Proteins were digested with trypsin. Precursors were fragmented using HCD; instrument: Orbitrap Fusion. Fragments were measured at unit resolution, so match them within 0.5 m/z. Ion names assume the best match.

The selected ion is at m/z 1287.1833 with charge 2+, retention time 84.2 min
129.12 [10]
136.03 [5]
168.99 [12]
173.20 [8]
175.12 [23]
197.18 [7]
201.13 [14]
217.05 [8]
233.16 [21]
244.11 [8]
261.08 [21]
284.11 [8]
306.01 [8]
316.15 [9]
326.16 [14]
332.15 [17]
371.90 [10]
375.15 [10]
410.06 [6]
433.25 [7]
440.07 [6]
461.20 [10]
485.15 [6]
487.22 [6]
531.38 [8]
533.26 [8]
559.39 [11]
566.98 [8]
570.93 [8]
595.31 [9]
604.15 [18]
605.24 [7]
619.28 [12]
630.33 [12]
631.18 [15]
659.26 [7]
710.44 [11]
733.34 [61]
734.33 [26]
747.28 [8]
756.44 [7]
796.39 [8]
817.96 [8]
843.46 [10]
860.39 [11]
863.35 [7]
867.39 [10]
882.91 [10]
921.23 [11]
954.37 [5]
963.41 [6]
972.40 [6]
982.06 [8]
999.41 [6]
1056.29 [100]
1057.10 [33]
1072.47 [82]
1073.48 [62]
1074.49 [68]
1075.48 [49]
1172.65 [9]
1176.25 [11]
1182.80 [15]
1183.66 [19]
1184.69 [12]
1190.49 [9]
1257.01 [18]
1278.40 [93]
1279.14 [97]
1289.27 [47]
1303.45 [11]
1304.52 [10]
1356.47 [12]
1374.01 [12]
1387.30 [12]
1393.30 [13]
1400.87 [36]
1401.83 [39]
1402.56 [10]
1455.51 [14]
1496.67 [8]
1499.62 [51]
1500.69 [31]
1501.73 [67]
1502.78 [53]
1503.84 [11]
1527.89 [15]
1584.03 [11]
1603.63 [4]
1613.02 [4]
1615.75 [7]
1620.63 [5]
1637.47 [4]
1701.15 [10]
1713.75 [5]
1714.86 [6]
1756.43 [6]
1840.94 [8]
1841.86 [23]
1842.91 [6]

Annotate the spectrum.
175.12 = y1, 375.15 = y3, 533.26 = y5, 604.15 = y6, 733.34 = y7, 1074.49 = y10, 595.31 = y11++, 1501.73 = y14, 1713.75 = y16, 1056.29 = y19++, 619.28 = b5, 747.28 = b6, 860.39 = b7, 1072.47 = b9, 1499.62 = b13, 863.35 = b15++, 1840.94 = b16, 843.46 = b7-NH3, 1183.66 = b10-NH3, 1172.65 = a10, 1278.40 = precursor-H2O++, 1279.14 = precursor-NH3++, 605.24 = y6 13C, 734.33 = y7 13C, 1073.48 = b9 13C, 1075.48 = y10 13C, 1184.69 = b10-NH3 13C, 1500.69 = b13 13C, 1502.78 = y14 13C, 1714.86 = y16 13C

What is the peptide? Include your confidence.
YIADRQLPDKAIDLIDEAASSIR
How sure: very strong

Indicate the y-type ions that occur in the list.
y1, y3, y5, y6, y7, y10, y11, y14, y16 and y19.

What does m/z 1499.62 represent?
m/z 1499.62 is assigned as b13, that is, the first 13 residues (YIADRQLPDKAID), charge 1+.

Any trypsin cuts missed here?
Missed after R5 and K10; count 2.